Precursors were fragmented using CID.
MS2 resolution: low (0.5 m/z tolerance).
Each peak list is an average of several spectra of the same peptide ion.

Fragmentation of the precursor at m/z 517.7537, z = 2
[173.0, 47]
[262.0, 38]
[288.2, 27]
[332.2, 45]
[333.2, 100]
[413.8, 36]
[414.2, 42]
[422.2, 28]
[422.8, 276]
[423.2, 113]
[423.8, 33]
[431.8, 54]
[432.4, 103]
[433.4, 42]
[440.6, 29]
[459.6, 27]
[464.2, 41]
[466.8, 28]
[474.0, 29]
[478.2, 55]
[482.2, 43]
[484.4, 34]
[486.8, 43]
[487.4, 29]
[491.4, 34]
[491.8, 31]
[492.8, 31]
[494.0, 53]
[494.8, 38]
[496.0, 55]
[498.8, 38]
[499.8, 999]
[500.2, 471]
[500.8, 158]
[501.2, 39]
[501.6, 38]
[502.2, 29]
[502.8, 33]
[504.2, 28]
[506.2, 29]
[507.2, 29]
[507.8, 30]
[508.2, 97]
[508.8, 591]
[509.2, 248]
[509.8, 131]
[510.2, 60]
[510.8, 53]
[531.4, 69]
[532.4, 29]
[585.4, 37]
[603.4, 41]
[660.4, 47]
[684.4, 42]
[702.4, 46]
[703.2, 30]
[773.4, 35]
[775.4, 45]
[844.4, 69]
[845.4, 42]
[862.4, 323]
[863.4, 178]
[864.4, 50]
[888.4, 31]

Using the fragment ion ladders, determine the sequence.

Precursor (2+) at m/z 517.7537: neutral mass 1033.493 Da.

In the y series, reading runs from the C-terminus and begins at water plus a proton (19.018):
y 333.2: +314.2 = possibly K/Q + W (order not shown)
y 432.4: +99.2 = V
y 531.4: +99.0 = V
y 660.4: +129.0 = E
y 775.4: +115.0 = D
y 862.4: +87.0 = S
Gap from the last y ion to MH+: 172.1 = possibly A + T, or D + G (order not shown)

b ladder from the N-terminus, baseline proton = 1.007:
b2 173.0: +172.0 = possibly A + T, or D + G (order not shown)
b 504.2: +331.2 = a gap (residues unknown)
b 603.4: +99.2 = V
b 702.4: +99.0 = V
b 773.4: +71.0 = A
b 888.4: +115.0 = D
The last b ion falls 128.1 short of MH+ minus water, which corresponds to K/Q

These steps get as far as [172.0 Da]SDEVVAD(K/Q), leaving the gaps open.

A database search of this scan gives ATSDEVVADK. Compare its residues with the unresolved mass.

AT accounts for the 172.0 gap (calc. 172.085).
Whole peptide: calculated 1033.493 Da, measured 1033.493.

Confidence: near certain, 99%
Identified fragments:
333.2	y(3)
432.4	y(4)
531.4	y(5)
660.4	y(6)
775.4	y(7)
862.4	y(8)
173.0	b(2)
504.2	b(5)
603.4	b(6)
702.4	b(7)
773.4	b(8)
888.4	b(9)
844.4	y(8)-H2O
422.8	y(8)-H2O++
684.4	b(7)-H2O
508.8	precursor-H2O++
532.4	y(5) iso1
863.4	y(8) iso1